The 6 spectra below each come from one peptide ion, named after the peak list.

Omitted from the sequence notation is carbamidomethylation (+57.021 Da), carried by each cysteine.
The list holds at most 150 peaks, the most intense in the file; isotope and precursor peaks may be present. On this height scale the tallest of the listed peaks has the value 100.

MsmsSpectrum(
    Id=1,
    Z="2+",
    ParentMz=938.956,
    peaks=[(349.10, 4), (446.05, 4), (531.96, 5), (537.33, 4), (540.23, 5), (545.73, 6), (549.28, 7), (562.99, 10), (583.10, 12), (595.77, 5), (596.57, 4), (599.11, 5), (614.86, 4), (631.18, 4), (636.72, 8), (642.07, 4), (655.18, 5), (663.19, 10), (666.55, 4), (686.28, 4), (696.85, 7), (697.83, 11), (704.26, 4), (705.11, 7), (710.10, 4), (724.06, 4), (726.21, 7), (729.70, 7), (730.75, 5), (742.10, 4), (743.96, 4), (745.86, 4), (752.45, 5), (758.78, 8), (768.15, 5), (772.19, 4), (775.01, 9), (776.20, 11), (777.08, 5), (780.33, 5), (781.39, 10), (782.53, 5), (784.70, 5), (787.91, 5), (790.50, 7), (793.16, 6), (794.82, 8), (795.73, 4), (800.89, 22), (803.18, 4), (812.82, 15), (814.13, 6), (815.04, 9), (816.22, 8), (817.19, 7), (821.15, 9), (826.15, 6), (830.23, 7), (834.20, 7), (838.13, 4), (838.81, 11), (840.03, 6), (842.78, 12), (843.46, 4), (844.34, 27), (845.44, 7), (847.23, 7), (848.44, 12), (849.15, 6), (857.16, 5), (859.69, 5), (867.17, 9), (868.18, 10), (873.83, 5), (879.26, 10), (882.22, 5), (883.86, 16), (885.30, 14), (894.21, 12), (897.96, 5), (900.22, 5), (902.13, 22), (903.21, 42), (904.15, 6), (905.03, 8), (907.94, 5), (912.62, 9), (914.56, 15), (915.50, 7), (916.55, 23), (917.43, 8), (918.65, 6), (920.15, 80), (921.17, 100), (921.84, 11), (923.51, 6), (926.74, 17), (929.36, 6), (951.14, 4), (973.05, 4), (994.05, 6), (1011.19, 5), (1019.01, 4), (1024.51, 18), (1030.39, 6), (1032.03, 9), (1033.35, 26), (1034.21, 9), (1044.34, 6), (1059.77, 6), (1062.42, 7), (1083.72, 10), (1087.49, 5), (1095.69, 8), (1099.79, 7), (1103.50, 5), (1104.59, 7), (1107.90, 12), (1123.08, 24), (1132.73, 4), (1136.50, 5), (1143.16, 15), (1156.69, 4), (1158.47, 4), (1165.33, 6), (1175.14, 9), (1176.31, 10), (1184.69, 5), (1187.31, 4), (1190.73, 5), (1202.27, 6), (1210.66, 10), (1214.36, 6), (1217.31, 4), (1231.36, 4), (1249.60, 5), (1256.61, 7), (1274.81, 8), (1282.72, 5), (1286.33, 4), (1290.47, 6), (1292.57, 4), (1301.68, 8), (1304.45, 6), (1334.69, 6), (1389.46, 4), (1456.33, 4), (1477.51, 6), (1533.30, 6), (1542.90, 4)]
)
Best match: GEDASIEAAVSAINTCLR
Match probability: 0.99
Mods: only the fixed ones; Chemical formula: C76H129N23O30S; Theoretical neutral mass: 1875.8996 Da; Backbone bonds with an ion: 6 of 17; Organism: Ceratopteris richardii
Labelled peaks: b9 844.34, y9 1033.35, y6 776.20, y5 663.19, y9 isotope 1034.21, b9 isotope 845.44, y4 549.28, y7 847.23, b9-H2O 826.15, y12 1304.45, b11 1030.39, b13 1214.36, y6 isotope 777.08, y11-NH3 1158.47

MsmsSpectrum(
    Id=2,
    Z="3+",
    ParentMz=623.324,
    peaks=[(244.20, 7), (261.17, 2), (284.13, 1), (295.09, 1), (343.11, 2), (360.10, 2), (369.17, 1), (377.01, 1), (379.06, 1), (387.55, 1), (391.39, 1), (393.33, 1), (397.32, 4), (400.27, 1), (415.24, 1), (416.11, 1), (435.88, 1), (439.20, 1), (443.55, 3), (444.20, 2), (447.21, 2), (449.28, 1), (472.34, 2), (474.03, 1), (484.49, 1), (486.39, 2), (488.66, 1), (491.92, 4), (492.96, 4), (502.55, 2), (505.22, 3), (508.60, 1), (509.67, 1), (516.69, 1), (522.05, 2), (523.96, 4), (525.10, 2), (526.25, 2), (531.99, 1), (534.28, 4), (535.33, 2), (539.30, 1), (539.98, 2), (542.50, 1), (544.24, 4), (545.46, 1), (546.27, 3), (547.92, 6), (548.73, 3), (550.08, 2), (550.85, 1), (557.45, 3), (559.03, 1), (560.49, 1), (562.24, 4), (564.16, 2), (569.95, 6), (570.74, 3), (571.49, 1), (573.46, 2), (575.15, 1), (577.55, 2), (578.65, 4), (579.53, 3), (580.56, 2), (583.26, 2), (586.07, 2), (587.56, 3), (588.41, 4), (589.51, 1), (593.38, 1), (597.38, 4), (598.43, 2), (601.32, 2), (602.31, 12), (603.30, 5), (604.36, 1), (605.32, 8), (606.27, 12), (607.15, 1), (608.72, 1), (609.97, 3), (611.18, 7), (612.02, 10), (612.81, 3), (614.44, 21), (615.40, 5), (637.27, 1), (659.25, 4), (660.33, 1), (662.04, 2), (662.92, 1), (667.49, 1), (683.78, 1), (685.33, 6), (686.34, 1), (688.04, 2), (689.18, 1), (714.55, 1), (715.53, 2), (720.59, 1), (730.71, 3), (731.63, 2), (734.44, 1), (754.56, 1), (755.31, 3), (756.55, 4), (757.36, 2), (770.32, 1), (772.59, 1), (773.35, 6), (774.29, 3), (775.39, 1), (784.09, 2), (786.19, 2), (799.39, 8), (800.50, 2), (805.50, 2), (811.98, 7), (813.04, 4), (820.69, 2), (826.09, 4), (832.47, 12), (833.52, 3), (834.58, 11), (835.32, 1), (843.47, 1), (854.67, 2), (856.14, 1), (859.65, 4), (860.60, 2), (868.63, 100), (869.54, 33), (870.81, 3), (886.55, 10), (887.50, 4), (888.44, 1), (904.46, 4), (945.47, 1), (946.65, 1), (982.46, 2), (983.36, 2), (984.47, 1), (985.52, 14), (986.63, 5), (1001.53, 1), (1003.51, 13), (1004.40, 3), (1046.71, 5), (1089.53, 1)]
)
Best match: SLTVHELSDINIHYIN
Match probability: 0.99
Mods: none; Chemical formula: C83H130N22O27; Theoretical neutral mass: 1866.9476 Da; Backbone bonds with an ion: 6 of 15; Organism: Ceratopteris richardii
Labelled peaks: b15^2+ 868.63, y14^2+ 834.58, y7 886.55, b11^2+ 605.32, y6 773.35, y7 isotope 887.50, y5 659.25, y6 isotope 774.29, y4 546.27, b9 982.46, b9 isotope 983.36, y5 isotope 660.33

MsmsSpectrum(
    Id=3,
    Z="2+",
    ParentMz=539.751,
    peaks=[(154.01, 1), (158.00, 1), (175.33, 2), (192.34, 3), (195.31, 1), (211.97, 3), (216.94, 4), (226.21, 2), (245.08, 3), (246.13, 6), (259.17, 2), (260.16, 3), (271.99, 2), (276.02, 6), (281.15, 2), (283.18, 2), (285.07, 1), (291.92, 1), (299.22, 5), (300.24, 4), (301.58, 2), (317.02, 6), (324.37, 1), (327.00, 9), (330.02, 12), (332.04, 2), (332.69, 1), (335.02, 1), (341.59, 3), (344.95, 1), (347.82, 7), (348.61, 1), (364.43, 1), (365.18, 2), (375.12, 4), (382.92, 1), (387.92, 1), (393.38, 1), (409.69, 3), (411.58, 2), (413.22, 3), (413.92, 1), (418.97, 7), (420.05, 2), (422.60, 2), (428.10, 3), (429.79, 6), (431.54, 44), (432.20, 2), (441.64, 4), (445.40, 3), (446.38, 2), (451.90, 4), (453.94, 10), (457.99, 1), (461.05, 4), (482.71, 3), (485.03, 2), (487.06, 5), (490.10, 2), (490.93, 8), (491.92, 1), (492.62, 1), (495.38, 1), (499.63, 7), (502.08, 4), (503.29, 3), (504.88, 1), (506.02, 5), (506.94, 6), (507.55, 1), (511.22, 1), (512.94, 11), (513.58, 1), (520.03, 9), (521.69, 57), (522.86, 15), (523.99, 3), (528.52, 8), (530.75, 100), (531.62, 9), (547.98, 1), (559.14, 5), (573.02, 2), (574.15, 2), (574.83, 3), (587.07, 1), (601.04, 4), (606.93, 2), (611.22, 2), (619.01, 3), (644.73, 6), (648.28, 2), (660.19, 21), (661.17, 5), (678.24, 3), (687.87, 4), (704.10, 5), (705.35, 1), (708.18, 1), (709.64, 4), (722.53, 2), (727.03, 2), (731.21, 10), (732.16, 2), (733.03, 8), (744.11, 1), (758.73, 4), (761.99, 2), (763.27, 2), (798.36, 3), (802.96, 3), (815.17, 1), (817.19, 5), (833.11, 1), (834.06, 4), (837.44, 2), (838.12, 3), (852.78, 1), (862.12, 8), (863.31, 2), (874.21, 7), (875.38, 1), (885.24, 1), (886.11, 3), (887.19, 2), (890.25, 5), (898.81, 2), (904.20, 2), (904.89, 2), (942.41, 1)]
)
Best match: DTMATNQAAR
Match probability: 0.99
Mods: none; Chemical formula: C41H71N15O17S; Theoretical neutral mass: 1077.4873 Da; Backbone bonds with an ion: 6 of 9; Organism: Ceratopteris richardii
Labelled peaks: prec-H2O^2+ 530.75, y8^2+ 431.54, y6 660.19, b3-H2O 330.02, y7 731.21, b5 520.03, b4 418.97, y2 246.13, y3 317.02, y6 isotope 661.17, y5 559.14, b5-H2O 502.08, b2 216.94, y4-NH3 428.10, y7 isotope 732.16, b4 isotope 420.05

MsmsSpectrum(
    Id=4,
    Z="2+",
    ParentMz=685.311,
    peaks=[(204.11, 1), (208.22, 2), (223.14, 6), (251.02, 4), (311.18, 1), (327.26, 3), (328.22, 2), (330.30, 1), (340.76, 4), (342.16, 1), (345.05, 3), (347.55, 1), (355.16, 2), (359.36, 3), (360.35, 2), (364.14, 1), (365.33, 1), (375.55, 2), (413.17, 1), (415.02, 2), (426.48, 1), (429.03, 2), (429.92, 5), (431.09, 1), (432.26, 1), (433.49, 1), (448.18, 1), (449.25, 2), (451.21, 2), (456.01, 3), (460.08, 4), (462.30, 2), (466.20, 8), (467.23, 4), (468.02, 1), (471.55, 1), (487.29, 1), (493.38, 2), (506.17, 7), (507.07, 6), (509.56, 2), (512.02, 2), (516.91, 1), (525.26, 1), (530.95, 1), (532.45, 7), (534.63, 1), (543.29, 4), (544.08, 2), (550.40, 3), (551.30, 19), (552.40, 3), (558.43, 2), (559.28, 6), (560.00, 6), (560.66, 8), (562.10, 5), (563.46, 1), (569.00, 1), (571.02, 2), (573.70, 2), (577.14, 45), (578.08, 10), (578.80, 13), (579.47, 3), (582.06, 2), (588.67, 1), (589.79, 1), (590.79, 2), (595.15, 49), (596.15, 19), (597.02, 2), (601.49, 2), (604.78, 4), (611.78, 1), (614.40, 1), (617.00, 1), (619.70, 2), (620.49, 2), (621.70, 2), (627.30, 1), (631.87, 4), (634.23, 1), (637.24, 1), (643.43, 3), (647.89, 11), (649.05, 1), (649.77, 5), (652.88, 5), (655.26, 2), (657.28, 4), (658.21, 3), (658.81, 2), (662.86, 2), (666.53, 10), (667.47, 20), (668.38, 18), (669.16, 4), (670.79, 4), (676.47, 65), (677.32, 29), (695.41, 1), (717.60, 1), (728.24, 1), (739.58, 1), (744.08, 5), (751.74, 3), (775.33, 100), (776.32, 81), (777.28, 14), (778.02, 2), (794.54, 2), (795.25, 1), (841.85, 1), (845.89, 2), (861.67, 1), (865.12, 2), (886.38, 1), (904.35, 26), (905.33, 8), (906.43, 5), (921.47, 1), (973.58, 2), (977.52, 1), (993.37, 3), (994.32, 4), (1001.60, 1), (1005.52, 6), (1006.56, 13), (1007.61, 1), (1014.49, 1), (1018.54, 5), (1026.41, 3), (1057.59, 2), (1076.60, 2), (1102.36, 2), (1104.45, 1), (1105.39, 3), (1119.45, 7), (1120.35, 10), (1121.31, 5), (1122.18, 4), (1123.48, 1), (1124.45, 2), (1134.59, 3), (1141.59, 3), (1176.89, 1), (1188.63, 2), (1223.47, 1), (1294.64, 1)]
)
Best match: SYNTEPTAEETK
Match probability: 0.99
Mods: none; Chemical formula: C57H88N14O25; Theoretical neutral mass: 1368.6045 Da; Backbone bonds with an ion: 6 of 11
Labelled peaks: y7 775.33, prec-H2O^2+ 676.47, b5 595.15, y5 or b5-H2O 577.14, y8 904.35, b5 isotope 596.15, y10-H2O^2+ 551.30, b4 466.20, y10^2+ 560.66, y8 isotope 905.33, y10 1119.45, y4 506.17, y9 1005.52, a2 223.14, y5-H2O 559.28, b2 251.02, b10-NH3 1105.39, b9 993.37

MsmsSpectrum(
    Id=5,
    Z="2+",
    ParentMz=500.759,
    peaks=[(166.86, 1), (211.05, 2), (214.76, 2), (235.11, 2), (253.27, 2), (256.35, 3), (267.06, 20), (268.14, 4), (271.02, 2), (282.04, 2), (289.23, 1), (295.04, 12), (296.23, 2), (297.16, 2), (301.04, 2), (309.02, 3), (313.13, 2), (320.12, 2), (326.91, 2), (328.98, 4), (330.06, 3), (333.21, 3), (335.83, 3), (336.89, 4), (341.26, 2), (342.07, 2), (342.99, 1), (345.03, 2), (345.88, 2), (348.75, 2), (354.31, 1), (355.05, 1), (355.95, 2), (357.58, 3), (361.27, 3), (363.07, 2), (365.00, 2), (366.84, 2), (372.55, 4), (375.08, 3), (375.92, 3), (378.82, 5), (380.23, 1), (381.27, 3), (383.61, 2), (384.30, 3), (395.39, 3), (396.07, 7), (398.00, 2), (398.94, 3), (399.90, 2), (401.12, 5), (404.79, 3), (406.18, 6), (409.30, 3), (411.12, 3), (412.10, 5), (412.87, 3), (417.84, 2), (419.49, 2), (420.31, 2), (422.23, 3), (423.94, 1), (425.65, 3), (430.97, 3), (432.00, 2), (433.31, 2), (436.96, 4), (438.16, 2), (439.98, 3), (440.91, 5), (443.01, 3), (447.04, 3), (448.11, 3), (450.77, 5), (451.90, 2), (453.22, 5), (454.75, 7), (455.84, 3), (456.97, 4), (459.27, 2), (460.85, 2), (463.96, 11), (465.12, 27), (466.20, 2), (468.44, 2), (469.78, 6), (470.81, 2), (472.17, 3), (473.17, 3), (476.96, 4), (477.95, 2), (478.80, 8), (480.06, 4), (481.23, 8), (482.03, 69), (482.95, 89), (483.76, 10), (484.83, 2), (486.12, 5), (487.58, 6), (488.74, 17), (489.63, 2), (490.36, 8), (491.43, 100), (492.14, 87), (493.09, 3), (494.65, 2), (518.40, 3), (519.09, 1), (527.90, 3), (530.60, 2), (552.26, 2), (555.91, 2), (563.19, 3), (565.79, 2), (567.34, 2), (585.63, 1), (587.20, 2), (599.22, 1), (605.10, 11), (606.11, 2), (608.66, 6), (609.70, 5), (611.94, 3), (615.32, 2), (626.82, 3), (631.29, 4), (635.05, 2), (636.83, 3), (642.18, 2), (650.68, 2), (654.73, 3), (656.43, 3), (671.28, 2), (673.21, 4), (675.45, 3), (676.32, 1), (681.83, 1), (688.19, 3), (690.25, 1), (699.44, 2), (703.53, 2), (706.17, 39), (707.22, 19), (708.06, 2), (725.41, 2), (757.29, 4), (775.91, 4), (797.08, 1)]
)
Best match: FFTSSGGLGK
Match probability: 0.85
Could also be: something else - 0.15
Mods: none; Chemical formula: C46H69N11O14; Theoretical neutral mass: 999.5025 Da; Backbone bonds with an ion: 3 of 9; Organism: Ceratopteris richardii
Labelled peaks: prec-H2O^2+ 491.43, b4 482.95, y8 706.17, b4-H2O 465.12, a2 267.06, y8 isotope 707.22, b2 295.04, y7 605.10, b4 isotope 483.76, b3 396.07, y7 isotope 606.11, b4-H2O isotope 466.20

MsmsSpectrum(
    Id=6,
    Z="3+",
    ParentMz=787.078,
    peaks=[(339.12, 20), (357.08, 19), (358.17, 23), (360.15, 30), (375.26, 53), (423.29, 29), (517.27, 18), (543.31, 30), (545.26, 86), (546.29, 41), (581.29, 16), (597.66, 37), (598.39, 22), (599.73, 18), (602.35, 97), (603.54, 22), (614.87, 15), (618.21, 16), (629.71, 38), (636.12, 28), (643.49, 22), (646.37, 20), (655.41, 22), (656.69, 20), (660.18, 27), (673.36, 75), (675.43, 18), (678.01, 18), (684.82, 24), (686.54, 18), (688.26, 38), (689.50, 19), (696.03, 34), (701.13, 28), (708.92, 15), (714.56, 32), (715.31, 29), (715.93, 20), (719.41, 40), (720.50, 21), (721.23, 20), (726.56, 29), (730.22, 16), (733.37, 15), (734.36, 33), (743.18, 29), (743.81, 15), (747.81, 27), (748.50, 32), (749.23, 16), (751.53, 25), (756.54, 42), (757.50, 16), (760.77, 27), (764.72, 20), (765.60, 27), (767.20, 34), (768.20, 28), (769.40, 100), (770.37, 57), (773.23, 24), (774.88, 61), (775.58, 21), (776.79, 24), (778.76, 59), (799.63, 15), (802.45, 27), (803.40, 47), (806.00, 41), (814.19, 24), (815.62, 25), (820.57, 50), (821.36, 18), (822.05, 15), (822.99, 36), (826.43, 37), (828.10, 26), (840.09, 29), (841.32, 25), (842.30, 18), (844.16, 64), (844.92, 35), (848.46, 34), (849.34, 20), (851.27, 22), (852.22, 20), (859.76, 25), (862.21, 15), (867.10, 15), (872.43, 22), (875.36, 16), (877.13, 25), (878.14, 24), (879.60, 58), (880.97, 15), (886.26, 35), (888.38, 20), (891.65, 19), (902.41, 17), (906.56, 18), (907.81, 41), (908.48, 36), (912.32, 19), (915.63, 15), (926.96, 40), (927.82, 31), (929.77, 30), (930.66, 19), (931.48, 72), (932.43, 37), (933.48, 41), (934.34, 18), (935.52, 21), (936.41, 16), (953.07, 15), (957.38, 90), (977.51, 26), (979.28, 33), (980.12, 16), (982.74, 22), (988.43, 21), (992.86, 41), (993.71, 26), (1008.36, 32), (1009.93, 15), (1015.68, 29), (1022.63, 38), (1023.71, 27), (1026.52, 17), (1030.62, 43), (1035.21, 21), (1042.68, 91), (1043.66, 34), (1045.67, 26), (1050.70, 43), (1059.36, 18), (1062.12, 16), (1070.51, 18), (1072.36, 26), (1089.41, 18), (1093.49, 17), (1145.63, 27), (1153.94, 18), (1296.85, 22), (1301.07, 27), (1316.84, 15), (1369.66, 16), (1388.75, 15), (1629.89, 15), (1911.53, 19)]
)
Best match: LKPWDM[Oxidation]AAGVLMVEEAGGIVTR
Match probability: 0.95
Mods: oxidation on M6; Chemical formula: C104H171N27O31S2; Theoretical neutral mass: 2358.2076 Da; Backbone bonds with an ion: 12 of 21; Organism: Ceratopteris richardii
Labelled peaks: b6-H2O 769.40, y6 602.35, b20^2+ 1042.68, y5 545.26, y7 673.36, y9 931.48, b15^2+ 844.16, b16^2+ 879.60, b6-H2O isotope 770.37, y3 375.26, y10 1030.62, y5 isotope 546.29, b19^2+ 992.86, b17^2+ 907.81, y9 isotope 932.43, b10^2+ 543.31, y8 802.45, y15^2+ 751.53, y3-NH3 358.17, y7-H2O 655.41, y6 isotope 603.54, y14^2+ 715.93, b11^2+ 599.73, y11^2+ 581.29

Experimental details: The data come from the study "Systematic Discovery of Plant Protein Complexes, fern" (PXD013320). Sample: Ceratopteris richardii. Proteolysis: trypsin. Instrument | Orbitrap Fusion. Fragment masses are of low resolution, good to about 0.5 m/z.